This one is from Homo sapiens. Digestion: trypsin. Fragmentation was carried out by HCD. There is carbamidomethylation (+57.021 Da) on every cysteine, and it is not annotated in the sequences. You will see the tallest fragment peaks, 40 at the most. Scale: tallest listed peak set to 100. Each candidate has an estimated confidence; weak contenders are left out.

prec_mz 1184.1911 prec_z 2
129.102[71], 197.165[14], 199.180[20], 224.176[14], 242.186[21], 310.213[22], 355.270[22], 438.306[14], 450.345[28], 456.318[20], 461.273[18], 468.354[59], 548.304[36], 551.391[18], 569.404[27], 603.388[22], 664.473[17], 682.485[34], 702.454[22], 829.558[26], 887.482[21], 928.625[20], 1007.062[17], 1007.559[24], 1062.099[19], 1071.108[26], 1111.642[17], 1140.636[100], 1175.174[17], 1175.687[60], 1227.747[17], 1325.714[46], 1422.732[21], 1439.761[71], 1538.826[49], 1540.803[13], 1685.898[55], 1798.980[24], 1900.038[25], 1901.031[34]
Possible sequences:
#1 ILKLTLFVNGQPRPLESSQVK: confident, 99%
Elemental formula: C108H183N29O30
Calculated mass: 2366.3686 Da
Bond coverage: 12 of 20
Observed mass: 2366.368 Da
Residues whose order the peaks leave open: G10-Q11, P12-R13, P14-E16, S18-K21
Annotation: 129.102 = y1-H2O, 199.180 = a2, 242.186 = LK internal, 355.270 = b3, 450.345 = b4-H2O, 456.318 = LKLT internal, 461.273 = y4, 468.354 = b4, 548.304 = y5, 551.391 = b5-H2O, 569.404 = b5, 664.473 = b6-H2O, 682.485 = b6, 829.558 = b7, 887.482 = y8, 928.625 = b8, 1007.062 = y18++, 1007.559 = y18++ isotope, 1062.099 = y19-H2O++, 1071.108 = y19++, 1140.636 = y10, 1175.687 = prec-NH3++, 1227.747 = b11, 1325.714 = y12, 1422.732 = y13-NH3, 1439.761 = y13, 1538.826 = y14, 1685.898 = y15, 1798.980 = y16, 1900.038 = y17, 1901.031 = y17 isotope